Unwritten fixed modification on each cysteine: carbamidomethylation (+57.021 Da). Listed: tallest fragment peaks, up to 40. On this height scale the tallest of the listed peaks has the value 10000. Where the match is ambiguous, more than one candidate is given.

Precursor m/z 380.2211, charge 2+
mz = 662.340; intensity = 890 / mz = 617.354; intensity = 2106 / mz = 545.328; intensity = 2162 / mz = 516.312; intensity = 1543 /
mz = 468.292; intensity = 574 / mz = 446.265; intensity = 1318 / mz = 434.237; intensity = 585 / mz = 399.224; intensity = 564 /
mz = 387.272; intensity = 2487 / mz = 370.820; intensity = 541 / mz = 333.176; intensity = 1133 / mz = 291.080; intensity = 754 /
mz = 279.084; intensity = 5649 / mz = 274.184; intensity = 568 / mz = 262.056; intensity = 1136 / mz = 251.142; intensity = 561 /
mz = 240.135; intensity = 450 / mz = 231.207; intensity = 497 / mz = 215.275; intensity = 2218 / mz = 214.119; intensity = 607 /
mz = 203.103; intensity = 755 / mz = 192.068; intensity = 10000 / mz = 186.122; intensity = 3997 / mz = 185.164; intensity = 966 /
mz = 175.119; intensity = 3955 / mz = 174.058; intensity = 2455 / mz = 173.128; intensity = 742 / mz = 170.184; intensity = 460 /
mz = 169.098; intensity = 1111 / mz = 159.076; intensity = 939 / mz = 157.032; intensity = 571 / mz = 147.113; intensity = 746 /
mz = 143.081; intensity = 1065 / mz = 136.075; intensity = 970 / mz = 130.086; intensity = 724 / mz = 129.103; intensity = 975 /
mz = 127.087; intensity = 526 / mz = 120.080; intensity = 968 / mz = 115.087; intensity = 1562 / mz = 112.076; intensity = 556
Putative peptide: AATELVR
Conf.: secure
Chemical formula: C32H58N10O11
Calculated monoisotopic mass: 758.4287 Da
Mass error: -1.3 ppm
Cleavages seen: 5 of 6
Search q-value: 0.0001
From protein: Phosphate acetyltransferase (pta, P9WHP1)
Observed mass: 758.428 Da
Order not shown by the fragments: none
Peak annotations:
a2: 115.087
b2: 143.081
y1: 175.119
y2: 274.184
y3: 387.272
y4: 516.312
y5: 617.354

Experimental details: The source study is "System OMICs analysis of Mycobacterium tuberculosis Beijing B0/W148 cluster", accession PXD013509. Sample: Mycobacterium tuberculosis. Recorded for this sample: material: cells; medium: Middlebrook 7H9 with OADC; extract: whole-cell lysate, in-gel trypsin digest. The protease used was trypsin. Which instrument? Q Exactive.